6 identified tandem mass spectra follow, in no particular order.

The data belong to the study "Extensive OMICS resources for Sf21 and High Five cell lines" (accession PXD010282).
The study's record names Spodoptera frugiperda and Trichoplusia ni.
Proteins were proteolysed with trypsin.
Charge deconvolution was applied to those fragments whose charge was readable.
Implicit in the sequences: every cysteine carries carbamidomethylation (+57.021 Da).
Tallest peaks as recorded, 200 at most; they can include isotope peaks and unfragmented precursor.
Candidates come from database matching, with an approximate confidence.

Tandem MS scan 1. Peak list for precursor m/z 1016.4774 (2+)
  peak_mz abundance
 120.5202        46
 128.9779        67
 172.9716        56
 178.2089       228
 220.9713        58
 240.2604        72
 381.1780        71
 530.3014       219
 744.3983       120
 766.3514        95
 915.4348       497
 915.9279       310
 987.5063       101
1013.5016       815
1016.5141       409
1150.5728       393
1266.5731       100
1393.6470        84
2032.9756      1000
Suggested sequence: TTPTTHQDHPGDVDVQQR (prob. 90%)
Annotation: 530.30 y(4), 744.40 y(6) +VD, 1013.50 y(9) +PGD, 1150.57 y(10) +H, 1393.65 y(12) +QD, 915.43 y(16) 2+

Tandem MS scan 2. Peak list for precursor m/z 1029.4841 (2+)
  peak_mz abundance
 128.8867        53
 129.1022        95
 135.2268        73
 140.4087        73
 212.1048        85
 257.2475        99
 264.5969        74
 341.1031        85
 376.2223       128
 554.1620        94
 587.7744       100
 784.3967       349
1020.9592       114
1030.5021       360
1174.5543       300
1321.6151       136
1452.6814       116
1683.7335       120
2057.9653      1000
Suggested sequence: NRDGLIDFNEFMTETQK (prob. 90%)
Annotation: 376.22 y(3) +TQK, 784.40 b(7), 1174.55 b(10) +FNE, 587.77 b(10) 2+, 1321.62 b(11) +F, 1452.68 b(12) +M, 129.10 y(1)-H2O, 1020.96 p-NH3 2+, 2057.97 p

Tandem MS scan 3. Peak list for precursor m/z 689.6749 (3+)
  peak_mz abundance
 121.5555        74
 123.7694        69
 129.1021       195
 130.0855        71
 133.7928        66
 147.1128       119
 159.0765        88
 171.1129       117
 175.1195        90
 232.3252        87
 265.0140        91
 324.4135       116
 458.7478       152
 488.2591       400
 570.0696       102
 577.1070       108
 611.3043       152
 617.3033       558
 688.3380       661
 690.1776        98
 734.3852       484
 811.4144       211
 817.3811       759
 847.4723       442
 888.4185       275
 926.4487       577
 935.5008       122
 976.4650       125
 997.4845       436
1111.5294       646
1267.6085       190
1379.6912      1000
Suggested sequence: TRYEALLSASSAEAEGQAGR (prob. 90%)
Annotation: 175.12 y(1) +R, 488.26 y(5), 617.30 y(6) +E, 817.38 y(8) +EA, 888.42 y(9) +A, 734.39 b(6), 847.47 b(7) +L, 1379.69 b(13), 458.75 b(8)-H2O 2+, 159.08 internal SA

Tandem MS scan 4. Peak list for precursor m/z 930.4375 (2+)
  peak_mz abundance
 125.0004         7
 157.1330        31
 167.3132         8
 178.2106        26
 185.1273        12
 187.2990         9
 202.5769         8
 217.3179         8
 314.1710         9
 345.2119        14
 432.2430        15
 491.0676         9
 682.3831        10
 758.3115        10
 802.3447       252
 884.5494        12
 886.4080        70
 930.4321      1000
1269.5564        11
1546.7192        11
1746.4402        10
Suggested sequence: ALENYDDEVEHISPTK (prob. 90%)
Annotation: 345.21 y(3) +PTK, 432.24 y(4) +S, 682.38 y(6) +HI, 185.13 b(2) +AL, 314.17 b(3) +E, 886.41 y(15)-NH3 2+, 157.13 a(2), 930.43 p 2+

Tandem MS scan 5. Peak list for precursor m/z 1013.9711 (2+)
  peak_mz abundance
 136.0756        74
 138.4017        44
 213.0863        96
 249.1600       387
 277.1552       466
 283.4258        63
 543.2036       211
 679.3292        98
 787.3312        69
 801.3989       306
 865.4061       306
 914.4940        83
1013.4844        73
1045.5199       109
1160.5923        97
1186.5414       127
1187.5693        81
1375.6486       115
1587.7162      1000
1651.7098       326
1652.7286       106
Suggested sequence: YLVPDTNDMIWQTQM[Oxidation]R (prob. 90%)
Annotation: 679.33 y(5), 865.41 y(6) +W, 1651.71 y(13), 277.16 b(2) +YL, 801.40 y(6)-CH4SO, 1045.52 y(8)-CH4SO, 1375.65 y(11)-CH4SO, 1587.72 y(13)-CH4SO, 249.16 a(2), 213.09 internal PD, 543.20 internal PDTND, 136.08 immonium Y

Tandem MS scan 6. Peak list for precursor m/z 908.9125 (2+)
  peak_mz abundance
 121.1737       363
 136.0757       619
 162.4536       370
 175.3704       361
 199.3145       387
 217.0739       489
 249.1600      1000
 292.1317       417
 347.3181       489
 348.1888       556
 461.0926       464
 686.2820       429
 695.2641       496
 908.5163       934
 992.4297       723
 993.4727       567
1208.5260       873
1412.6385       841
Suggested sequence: LYQGFSEEMANQASNK (prob. 90%)
Annotation: 348.19 y(3) +SNK, 992.43 y(9), 1208.53 y(11) +SE, 1412.64 y(13) +GF, 249.16 a(2), 292.13 internal YQ, 136.08 immonium Y